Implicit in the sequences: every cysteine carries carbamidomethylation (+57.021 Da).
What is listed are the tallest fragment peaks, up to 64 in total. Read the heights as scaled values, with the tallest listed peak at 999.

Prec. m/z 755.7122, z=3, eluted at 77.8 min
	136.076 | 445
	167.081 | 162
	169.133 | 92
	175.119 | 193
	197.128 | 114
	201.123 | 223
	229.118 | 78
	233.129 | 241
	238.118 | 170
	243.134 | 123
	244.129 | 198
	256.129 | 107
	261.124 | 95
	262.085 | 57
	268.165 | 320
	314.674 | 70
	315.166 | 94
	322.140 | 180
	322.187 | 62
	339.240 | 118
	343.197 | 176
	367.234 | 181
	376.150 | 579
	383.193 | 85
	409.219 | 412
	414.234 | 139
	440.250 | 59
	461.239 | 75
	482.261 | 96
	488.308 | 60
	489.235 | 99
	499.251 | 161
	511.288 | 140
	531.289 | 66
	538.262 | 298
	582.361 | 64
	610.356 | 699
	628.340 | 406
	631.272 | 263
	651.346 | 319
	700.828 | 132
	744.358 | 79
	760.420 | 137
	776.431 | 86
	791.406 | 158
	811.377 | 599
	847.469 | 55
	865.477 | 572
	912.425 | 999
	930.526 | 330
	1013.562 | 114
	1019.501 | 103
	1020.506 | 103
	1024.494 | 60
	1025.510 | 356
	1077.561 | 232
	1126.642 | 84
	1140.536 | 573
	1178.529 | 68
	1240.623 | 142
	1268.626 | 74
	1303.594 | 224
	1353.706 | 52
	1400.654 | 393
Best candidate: KDPVAVPSAPYDITCLESFR [0.99]
Chemical formula: C101H157N25O32S
Calculated monoisotopic mass: 2264.1147 Da
Error: +0.0 ppm
Backbone bonds with an ion: 15 of 19
Protein: Myomesin-1 (Myom1, Q62234)
Residues: 910-929
Protein's organism: Mus musculus
Marked peaks: 136.076 Y immonium, 169.133 int. PV-CO, 175.119 y1, 197.128 int. PV, 201.123 int. DI-CO, 229.118 int. DI, 238.118 int. PSA-H2O, 243.134 int. LE, 244.129 b2, 256.129 int. PSA, 261.124 y4-NH3^2, 262.085 int. TC, 268.165 int. PVA, 322.187 y2, 367.234 int. PVAV, 376.150 int. PYD, 383.193 int. DPVA, 409.219 y3, 440.250 b4, 489.235 int. PYDI, 511.288 b5, 538.262 y4, 582.361 a6, 610.356 b6, 631.272 int. PSAPYD, 651.346 y5, 700.828 y11^2, 776.431 b8-H2O, 811.377 y6, 847.469 b9-H2O, 865.477 b9, 912.425 y7, 1025.510 y8, 1140.536 y9, 1240.623 b12, 1303.594 y10, 1353.706 b13, 1400.654 y11
Probable co-eluting peptide: SAYLM(+15.99)GLNSADLLK, 2+, precursor 756.39. Ions: 322.140 b3, 488.308 y4, 760.420 y7, 930.526 y9, 1077.561 y10

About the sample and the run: Source organism: Mus musculus. Experimental condition: material: soleus muscle fiber sarcoplasm, laser-microdissected; extract: tryptic digest. The digest was prepared with trypsin. The mass spectrometer was Q Exactive.